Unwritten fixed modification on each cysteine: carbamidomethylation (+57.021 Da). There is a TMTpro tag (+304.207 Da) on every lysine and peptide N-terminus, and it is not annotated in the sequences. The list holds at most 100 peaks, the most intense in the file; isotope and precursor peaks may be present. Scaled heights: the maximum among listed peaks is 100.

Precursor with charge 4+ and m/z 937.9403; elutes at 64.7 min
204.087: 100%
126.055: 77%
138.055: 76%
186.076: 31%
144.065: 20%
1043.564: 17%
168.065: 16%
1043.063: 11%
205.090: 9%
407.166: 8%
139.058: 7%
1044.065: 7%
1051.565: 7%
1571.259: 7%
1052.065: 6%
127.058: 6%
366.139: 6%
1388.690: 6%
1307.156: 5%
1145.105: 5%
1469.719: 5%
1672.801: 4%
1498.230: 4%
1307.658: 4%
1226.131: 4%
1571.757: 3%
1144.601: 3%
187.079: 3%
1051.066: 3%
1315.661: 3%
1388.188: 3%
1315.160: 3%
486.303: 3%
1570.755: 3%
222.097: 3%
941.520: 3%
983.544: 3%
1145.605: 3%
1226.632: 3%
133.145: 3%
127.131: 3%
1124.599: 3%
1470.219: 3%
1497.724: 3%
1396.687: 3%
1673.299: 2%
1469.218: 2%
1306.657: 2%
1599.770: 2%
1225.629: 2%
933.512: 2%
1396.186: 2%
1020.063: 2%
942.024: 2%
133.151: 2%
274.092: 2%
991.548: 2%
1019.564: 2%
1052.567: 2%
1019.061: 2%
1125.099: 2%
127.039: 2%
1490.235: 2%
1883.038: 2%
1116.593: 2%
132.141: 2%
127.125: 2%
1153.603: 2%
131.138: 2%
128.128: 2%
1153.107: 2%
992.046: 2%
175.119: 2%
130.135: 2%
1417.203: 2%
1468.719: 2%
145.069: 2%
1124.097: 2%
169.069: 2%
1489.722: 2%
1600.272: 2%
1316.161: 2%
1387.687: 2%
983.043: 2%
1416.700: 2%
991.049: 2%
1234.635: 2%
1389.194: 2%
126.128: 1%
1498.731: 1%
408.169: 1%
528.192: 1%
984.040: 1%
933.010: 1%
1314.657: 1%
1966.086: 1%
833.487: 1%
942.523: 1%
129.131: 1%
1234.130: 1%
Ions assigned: 175.119 -> y1 +R; 486.303 -> y4 +PTL; 833.487 -> y7 +SFL; 138.055 -> ox HexNAc fragment; 144.065 -> ox HexNAc fragment; 168.065 -> ox HexNAc-2H2O; 186.076 -> ox HexNAc-H2O; 204.087 -> ox HexNAc; 366.139 -> ox HexHexNAc; 528.192 -> ox Hex2HexNAc; 941.520 -> Y0++; 1043.063 -> Y1++; 1144.601 -> Y2++; 1225.629 -> Y3++; 1306.657 -> Y4++; 1387.687 -> Y5++; 126.128 -> tag reporter; 127.125 -> tag reporter; 127.131 -> tag reporter; 128.128 -> tag reporter; 129.131 -> tag reporter; 130.135 -> tag reporter; 131.138 -> tag reporter; 132.141 -> tag reporter; 133.145 -> tag reporter; 133.151 -> tag reporter; 139.058 -> ox HexNAc fragment 13C; 145.069 -> ox HexNAc fragment 13C; 169.069 -> ox HexNAc-2H2O 13C; 187.079 -> ox HexNAc-H2O 13C; 205.090 -> ox HexNAc 13C; 942.024 -> Y0++ 13C; 942.523 -> Y0++ 13C2; 1043.564 -> Y1++ 13C; 1044.065 -> Y1++ 13C2; 1145.105 -> Y2++ 13C; 1145.605 -> Y2++ 13C2; 1226.131 -> Y3++ 13C; 1226.632 -> Y3++ 13C2; 1307.156 -> Y4++ 13C; 1307.658 -> Y4++ 13C2; 1388.188 -> Y5++ 13C; 1388.690 -> Y5++ 13C2; 1389.194 -> Y5++ 13C3
Match: MIENGSLSFLPTLR plus an N-glycan near 1867 Da; its composition is open
Est. probability: 0.90
Measured neutral mass: 3747.732 Da

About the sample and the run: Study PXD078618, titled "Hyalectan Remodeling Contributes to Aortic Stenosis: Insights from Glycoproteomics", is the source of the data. Organism: Homo sapiens. Experimental condition: material: aortic valve leaflet; extract: guanidine HCl extract, glycopeptide enriched (HILIC-Z); multiplexed groups: control valve, noncalcified and calcified regions of diseased valve, pooled reference. The proteins were cleaved with trypsin. Which instrument and fragmentation? Orbitrap Ascend and HCD.